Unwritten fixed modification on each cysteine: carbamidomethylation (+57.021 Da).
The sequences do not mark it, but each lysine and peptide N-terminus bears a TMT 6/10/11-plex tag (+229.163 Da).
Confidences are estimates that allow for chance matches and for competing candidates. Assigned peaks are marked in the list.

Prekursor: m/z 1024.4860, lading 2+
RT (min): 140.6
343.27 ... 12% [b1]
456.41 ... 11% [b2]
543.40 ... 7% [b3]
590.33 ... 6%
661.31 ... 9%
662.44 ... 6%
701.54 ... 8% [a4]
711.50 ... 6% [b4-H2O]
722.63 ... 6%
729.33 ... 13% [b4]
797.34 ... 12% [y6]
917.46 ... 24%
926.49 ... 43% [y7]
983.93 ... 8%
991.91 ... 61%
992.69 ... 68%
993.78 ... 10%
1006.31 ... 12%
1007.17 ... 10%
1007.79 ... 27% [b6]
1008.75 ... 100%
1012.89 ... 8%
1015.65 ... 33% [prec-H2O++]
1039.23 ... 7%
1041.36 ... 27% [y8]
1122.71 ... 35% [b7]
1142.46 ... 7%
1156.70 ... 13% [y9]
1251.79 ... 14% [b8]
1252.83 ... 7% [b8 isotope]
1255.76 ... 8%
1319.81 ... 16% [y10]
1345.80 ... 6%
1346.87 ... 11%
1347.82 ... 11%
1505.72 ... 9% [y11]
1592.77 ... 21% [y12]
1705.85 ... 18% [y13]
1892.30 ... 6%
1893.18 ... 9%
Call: ILSWYDN[Deamidated]EWGYSER [0.99]
Modifications: deamidation on N7 | Monoisotopic mass: 2046.9526 Da | Protein match: Glyceraldehyde-3-phosphate dehydrogenase (GAPDH3, A0SNX1) | Location: 324-337

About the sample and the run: The sample originates from Paratrimastix pyriformis. Sample details: material: cells; tmt channels: differential centrifugation subcellular fractions (LOPIT). Digestion enzyme: trypsin. Spectra were recorded on Orbitrap Fusion using CID fragmentation. The fragment scans are low resolution (about ±0.5 m/z).